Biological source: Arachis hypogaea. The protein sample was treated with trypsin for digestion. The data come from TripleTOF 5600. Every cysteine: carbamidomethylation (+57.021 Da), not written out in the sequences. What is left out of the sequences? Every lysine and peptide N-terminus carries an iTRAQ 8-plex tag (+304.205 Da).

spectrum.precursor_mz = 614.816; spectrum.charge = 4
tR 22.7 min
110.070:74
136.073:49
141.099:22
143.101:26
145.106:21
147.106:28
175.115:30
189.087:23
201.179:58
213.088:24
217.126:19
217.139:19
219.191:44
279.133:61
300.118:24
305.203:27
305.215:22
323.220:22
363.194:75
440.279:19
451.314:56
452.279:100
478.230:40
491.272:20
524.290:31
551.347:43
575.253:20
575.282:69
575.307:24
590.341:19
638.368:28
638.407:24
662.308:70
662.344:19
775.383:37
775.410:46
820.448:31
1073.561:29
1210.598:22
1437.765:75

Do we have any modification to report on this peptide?
No modification to report.

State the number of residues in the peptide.
The peptide is 19 residues long.

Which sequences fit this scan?
FVSPNSHHLNPFLSPDSTR - 99%

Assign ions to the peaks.
imm H	110.070
internal-ST	189.087
internal-PD	213.088
y5-H2O^2+	279.133
internal-SPD	300.118
y3	363.194
b1	452.279
y4	478.230
b2	551.347
y5	575.282
y6	662.308
y7	775.383
b7	1073.561
b10	1437.765

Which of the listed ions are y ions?
y3, y4, y5, y6 and y7.

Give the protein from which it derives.
Dipeptidylpeptidase IV N-terminal domain-containing protein (Ahy_A08g038268, A0A445BT13), residues 353 to 371; the same sequence is also encoded elsewhere (other genes: 1).

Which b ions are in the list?
b1, b2, b7 and b10.